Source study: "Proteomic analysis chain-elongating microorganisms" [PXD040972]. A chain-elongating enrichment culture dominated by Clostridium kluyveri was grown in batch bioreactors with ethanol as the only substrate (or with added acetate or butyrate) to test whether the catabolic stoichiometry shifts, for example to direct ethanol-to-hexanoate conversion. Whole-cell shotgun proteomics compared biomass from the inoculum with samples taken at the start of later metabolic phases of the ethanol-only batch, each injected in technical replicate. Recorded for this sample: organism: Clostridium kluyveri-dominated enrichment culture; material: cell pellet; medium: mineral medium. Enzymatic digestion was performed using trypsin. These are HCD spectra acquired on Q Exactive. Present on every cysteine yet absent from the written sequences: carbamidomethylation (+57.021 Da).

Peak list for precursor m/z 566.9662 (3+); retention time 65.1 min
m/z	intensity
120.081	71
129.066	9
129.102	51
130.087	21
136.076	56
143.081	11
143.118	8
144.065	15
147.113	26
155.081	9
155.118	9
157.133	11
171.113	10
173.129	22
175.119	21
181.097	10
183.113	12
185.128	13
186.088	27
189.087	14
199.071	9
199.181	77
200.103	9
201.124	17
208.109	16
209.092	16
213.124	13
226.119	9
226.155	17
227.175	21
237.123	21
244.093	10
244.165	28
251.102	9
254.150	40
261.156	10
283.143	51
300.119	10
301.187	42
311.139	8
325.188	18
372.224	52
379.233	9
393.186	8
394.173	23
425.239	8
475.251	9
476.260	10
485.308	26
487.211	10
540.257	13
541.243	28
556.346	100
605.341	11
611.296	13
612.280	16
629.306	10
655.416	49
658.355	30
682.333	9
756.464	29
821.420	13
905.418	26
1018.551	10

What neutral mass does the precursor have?
1697.877 Da; that is (m/z − 1.00728) times 3.

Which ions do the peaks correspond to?
556.346	y6
120.081	imm(F)
372.224	y4
129.102	y1-H2O
283.143	b3
655.416	y7
301.187	y3
756.464	y8
244.165	y2
541.243	b5-NH3
186.088	internal GQ
485.308	y5
147.113	y1
394.173	b4-NH3
173.129	internal TV-CO
130.087	y1-NH3
201.124	internal TV
226.155	y2-H2O
612.280	b6-NH3
209.092	b2-NH3
208.109	b2-H2O
185.128	internal AI
611.296	b6-H2O
540.257	b5-H2O
183.113	internal TV-H2O
143.081	internal AA
157.133	internal AI-CO
629.306	b6
244.093	internal NE
171.113	internal VA
129.066	internal AG
226.119	b2
682.333	b7-H2O
155.081	internal PG
143.118	internal VA-CO
393.186	b4-H2O

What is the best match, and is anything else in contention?
QPGQFAANETVAIAGPK
Conf.: very high

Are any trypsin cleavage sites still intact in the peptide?
The peptide contains none.

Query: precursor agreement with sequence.
Compared with the calculated m/z (566.9652), the error amounts to +1.8 ppm.